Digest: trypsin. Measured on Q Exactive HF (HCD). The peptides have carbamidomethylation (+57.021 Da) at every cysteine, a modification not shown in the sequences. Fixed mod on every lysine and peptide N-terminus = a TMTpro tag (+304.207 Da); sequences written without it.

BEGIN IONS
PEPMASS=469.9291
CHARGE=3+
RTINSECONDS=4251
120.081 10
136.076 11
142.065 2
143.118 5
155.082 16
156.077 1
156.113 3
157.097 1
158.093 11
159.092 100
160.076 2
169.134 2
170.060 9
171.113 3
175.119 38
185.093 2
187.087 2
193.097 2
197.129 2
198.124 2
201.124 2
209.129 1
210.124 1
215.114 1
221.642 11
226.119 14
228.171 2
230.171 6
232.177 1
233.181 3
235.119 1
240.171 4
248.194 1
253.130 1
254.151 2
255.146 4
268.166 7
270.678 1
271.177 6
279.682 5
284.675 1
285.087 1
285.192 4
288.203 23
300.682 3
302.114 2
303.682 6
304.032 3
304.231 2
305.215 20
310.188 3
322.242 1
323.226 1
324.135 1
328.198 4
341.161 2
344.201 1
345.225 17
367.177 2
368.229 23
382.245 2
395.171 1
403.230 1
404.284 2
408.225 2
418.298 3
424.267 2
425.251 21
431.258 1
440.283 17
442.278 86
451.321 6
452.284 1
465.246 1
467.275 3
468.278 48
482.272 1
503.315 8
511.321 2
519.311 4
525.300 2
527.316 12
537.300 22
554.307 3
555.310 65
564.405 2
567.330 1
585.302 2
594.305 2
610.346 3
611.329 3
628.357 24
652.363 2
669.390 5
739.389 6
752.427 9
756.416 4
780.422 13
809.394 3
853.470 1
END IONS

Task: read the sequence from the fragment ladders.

Precursor (3+) at m/z 469.9291: neutral mass 1406.765 Da.

y-ion ladder, read starting at the C-terminus, from H2O plus a proton (19.018):
y1 175.119: +156.101 = R
y2 288.203: +113.084 = L/I
y3 345.225: +57.022 = G
y4 442.278: +97.053 = P
y5 628.357: +186.079 = W
y6 756.416: +128.059 = Q
y7 853.470: +97.054 = P
Last y ion to whole peptide (MH+): 554.30 = a mass that would fit S + Y, after taking off the terminal +304.21

b-ion series, N-terminus onward, starting at 1.007 (a proton):
b1 468.278: +467.271 = Y with the terminal +304.21
b2 555.310: +87.032 = S
b3 652.363: +97.053 = P
b4 780.422: +128.059 = Q

YSPQWPGIR is the matched peptide, and its calculated mass is 1406.763 Da. Telling L from I takes more than these masses.

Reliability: near certain, 99%
Marked peaks:
159.092,W immonium
442.278,y4+
555.310,b2+
468.278,b1+
175.119,y1+
628.357,y5+
288.203,y2+
537.300,b2-H2O+
425.251,y4-NH3+
305.215,tag ion
345.225,y3+
440.283,a1+
155.082,internal PG
226.119,internal PQ
780.422,b4+
527.316,a2+
221.642,y4++
136.076,Y immonium
158.093,y1-NH3+
752.427,a4+
268.166,internal PGI
739.389,y6-NH3+
271.177,y2-NH3+
143.118,internal GI-CO
328.198,y3-NH3+
756.416,y6+
611.329,y5-NH3+
171.113,internal GI
652.363,b3+
185.093,internal SP
198.124,internal PQ-CO
341.161,internal WPG
424.267,y4-H2O+
157.097,internal SP-CO
853.470,y7+